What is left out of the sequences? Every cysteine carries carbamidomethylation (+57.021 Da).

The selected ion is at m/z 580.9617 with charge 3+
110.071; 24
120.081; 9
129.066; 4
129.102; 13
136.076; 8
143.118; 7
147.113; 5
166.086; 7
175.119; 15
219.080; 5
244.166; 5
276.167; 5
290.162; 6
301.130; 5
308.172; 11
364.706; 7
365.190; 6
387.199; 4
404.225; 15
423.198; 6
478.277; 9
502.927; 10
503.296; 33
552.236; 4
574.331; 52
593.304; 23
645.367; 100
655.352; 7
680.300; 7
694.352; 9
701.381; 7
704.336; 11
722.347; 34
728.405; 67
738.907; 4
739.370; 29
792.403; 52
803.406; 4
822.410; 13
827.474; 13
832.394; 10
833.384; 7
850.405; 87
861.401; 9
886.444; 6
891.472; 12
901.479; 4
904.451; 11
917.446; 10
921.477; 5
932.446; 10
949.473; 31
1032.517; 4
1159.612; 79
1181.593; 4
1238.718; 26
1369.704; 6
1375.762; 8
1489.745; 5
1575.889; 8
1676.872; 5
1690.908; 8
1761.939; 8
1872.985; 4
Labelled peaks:
| m/z | ion |
|---|---|
| 110.071 | imm. H |
| 143.118 | a2 |
| 175.119 | y1 |
| 219.080 | internal M(+15.99)A |
| 276.167 | y2 |
| 290.162 | b3-H2O |
| 308.172 | b3 |
| 365.190 | b4 |
| 387.199 | y3-NH3 |
| 404.225 | y3 |
| 423.198 | internal HGLD |
| 478.277 | b5 |
| 503.296 | y4 |
| 574.331 | y5 |
| 593.304 | b6 |
| 645.367 | y6 |
| 694.352 | a7 |
| 704.336 | b7-H2O |
| 722.347 | b7 |
| 728.405 | y7-CH4SO |
| 792.403 | y7 |
| 822.410 | a8 |
| 827.474 | y8-CH4SO |
| 832.394 | b8-H2O |
| 833.384 | b8-NH3 |
| 850.405 | b8 |
| 891.472 | y8 |
| 921.477 | a9 |
| 932.446 | b9-NH3 |
| 949.473 | b9 |
| 1032.517 | b10-CH4SO |
| 1369.704 | y13-CH4SO |
Candidate peptides:
- GIHGLDEQVM(+15.99)AAVQTR: very strong, 99%
Mods: oxidation on M10
Elemental formula: C72H121N23O25S
Calculated monoisotopic mass: 1739.8625 Da
Cleavages seen: 13 of 15
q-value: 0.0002
Order taken from the database: G1-H3

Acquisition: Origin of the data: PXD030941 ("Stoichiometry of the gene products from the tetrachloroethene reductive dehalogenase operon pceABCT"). Proteins were proteolysed with trypsin. The instrument in this experiment was Orbitrap Exploris 480.